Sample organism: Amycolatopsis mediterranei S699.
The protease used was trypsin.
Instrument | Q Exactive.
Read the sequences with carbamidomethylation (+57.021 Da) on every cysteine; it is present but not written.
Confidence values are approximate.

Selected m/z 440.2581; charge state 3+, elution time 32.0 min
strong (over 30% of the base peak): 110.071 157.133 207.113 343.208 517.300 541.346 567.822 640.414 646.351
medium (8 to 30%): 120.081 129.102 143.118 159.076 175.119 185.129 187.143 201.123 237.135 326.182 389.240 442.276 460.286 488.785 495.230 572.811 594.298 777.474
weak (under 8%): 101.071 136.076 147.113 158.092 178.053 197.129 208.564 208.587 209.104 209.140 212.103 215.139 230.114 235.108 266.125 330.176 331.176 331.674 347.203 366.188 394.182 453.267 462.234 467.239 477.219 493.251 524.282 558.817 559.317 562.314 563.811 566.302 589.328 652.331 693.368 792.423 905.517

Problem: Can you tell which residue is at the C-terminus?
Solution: Arginine, written R.

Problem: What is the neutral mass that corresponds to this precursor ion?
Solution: Mass (neutral) 1317.752 Da, computed as (m/z − 1.00728) × 3.

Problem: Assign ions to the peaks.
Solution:
a2: 157.13
y5: 541.35
y6: 640.41
y12^2: 567.82
y3: 343.21
immonium H: 110.07
y11^2: 517.30
b2: 185.13
y7^2: 389.24
y1: 175.12
y4: 442.28
y7: 777.47
int(LT-CO): 187.14
y3-NH3: 326.18
b11^2: 488.79
int(TG): 159.08
int(HV): 237.14
int(LT): 215.14
y9^2: 453.27
int(HV-CO): 209.14
b7-H2O: 524.28
int(GAH): 266.13
y12-H2O^2 iso1: 559.32
int(VP): 197.13
b8-H2O^2: 331.18
int(AH): 209.10
y12-H2O^2: 558.82
y1-NH3: 158.09
int(TGA): 230.11
int(TGA-H2O): 212.10

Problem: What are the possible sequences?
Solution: ALTGAGAHVVVPAR [secure, 99%]

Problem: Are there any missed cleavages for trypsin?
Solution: None were missed.

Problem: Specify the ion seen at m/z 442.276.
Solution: mz=442.276; ion=y4; description=the last 4 residues (VPAR), charge 1+

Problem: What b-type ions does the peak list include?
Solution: b2 and b11.